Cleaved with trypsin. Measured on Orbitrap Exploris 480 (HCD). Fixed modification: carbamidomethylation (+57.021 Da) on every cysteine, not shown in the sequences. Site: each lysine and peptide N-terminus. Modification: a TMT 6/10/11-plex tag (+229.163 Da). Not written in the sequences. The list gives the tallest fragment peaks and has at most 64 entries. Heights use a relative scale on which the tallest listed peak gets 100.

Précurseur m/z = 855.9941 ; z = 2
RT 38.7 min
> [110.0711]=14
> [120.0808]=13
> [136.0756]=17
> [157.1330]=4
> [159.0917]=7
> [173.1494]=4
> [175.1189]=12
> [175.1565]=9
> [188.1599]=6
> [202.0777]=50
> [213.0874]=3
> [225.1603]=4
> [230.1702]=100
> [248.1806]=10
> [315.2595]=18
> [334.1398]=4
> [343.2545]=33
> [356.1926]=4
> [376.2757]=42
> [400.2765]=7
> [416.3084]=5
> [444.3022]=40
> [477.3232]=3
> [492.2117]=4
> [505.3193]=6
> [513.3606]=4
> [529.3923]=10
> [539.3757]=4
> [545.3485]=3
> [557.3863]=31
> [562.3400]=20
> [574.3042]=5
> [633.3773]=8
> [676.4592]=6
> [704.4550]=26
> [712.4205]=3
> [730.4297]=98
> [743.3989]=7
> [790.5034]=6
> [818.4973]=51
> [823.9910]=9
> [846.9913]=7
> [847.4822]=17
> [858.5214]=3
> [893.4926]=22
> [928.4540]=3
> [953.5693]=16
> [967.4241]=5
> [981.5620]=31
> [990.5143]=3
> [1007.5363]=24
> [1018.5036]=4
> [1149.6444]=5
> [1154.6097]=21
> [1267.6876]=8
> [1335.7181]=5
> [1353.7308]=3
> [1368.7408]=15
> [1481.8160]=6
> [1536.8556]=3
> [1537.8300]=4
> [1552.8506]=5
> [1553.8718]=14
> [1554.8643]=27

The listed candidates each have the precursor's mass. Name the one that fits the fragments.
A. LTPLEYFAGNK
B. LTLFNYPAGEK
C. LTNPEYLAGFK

Answer: B

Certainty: 0.99
Fragment assignments: y_1 = 376.28, y_2 = 505.32, y_3 = 562.34, y_4 = 633.38, y_5 = 730.43, y_6 = 893.49, y_7 = 1007.54, y_8 = 1154.61, y_9 = 1267.69, y_10 = 1368.74, b_1 = 343.25, b_2 = 444.30, b_3 = 557.39, b_4 = 704.46, b_5 = 818.50, b_6 = 981.56, b_8 = 1149.64, b_10 = 1335.72, y_5-H2O = 712.42, y_7-NH3 = 990.51, b_3-H2O = 539.38, a_1 = 315.26, a_2 = 416.31, a_3 = 529.39, a_4 = 676.46, a_5 = 790.50, a_6 = 953.57, precursor-H2O++ = 846.99, precursor-NH3++ = 847.48, imm F = 120.08, imm Y = 136.08, intact tag = 230.17